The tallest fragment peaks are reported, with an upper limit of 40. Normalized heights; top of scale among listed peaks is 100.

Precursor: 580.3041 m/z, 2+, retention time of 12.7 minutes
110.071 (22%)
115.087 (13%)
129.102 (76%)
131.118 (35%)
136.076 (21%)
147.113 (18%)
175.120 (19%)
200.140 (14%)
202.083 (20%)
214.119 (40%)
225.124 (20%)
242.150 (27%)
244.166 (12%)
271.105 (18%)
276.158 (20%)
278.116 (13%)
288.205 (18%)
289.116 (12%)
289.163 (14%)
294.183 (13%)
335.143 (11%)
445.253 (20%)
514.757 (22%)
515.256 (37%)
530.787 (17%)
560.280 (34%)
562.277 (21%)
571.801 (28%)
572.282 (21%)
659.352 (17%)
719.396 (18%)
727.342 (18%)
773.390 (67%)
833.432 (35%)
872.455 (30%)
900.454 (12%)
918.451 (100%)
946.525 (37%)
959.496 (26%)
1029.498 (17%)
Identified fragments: 276.16 (y2 +KE) | 918.45 (y9) | 242.15 (b2 +LQ) | 900.45 (y9-H2O) | 1029.50 (y10-NH3) | 514.76 (y10-H2O 2+) | 515.26 (y10-NH3 2+) | 225.12 (b2-NH3)
ID: LQGTNADIAKE, 40%

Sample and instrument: The study's record names Cellulophaga lytica and Pseudosulfitobacter pseudonitzschiae. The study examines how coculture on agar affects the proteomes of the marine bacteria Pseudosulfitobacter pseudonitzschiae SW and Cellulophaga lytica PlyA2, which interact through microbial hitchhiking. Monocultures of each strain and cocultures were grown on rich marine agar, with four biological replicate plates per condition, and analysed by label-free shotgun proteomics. Enzymatic digestion was performed using trypsin. Setup: Orbitrap Exploris 480, HCD.